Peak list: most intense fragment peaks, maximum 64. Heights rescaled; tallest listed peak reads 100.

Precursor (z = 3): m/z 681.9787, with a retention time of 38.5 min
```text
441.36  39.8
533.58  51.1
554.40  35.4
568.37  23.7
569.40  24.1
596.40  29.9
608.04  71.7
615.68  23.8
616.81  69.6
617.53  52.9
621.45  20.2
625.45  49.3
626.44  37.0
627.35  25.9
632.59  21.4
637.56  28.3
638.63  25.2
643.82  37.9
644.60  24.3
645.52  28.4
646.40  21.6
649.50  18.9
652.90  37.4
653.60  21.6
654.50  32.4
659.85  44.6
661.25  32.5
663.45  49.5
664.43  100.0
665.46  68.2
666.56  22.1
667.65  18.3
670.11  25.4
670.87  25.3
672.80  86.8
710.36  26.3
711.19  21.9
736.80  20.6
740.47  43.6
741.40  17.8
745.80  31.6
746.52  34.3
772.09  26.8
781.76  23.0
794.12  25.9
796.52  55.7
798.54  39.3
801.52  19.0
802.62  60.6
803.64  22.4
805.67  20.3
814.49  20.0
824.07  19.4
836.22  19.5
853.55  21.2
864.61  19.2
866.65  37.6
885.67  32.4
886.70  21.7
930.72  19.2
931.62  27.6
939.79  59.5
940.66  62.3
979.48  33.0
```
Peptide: N(deam)GTLDHPDQPDLDAIKM(ox)F
Certainty: 95%
Could also be: -
Mods: deamidation on N1 and oxidation on M17; Molecular formula: C88H134N22O32S; Monoisotopic mass: 2042.9255 Da; Precursor mass error: -5.5 ppm; Matched intensity: 25%; Organism: Homo sapiens; Residues the ladder does not order: N1-D5, H6-Q9, P10-D11, M17-F18
Assigned peaks: 441.36 y3, 554.40 y4, 625.45 y5, 740.47 y6, 853.55 y7, 533.58 y9²⁺, 772.09 y13²⁺, 979.48 b9, 596.40 b11²⁺, 652.90 b12²⁺, 710.36 b13²⁺, 745.80 b14²⁺, 802.62 b15²⁺, 866.65 b16²⁺, 741.40 y6 iso1

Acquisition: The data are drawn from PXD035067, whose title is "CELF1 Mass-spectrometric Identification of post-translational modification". The sample was prepared from Homo sapiens. Sample details: strain: MCF-10A; material: cells, GFP-CELF1 immunoprecipitate gel band; genotype: overexpression of GFP-tagged wild-type CELF1; extract: chymotrypsin digest. Proteolytic enzyme: chymotrypsin. MS2 spectra: CID, acquired on Orbitrap Fusion Lumos. The fragment scans are low resolution (about ±0.5 m/z).